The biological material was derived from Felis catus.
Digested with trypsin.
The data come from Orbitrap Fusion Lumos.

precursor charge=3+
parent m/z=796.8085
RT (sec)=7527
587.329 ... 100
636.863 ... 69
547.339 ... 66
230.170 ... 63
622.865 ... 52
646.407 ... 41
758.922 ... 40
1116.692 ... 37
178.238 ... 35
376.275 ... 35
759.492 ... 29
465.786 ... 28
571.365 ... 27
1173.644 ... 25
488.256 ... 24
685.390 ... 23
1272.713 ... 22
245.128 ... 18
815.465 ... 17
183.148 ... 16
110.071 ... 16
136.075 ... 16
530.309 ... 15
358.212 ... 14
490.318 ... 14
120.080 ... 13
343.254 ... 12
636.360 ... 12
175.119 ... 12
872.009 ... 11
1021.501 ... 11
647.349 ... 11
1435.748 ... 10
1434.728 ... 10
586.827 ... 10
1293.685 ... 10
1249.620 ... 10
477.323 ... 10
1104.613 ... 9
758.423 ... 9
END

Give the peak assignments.
376.275 [y1 +K[TMT6plex]], 490.318 [y2 +N], 547.339 [y3 +G], 646.407 [y4 +V], 759.492 [y5 +L], 1116.692 [y8 +PFL], 465.786 [b4 2+], 530.309 [b5 2+ +E], 1173.644 [b6 +N], 587.329 [b6 2+], 1272.713 [b7 +V], 636.863 [b7 2+], 685.390 [b8 2+ +P], 758.922 [b9 2+ +F], 815.465 [b10 2+ +L], 872.009 [b11 2+ +L], 245.128 [internal PF], 358.212 [internal PFL], 120.080 [F immonium], 230.170 [whole tag]

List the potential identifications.
[TMT6plex]-VK[TMT6plex]EDENVPFLLVGNK[TMT6plex]
Est. probability: 0.99
Not ruled out: none in contention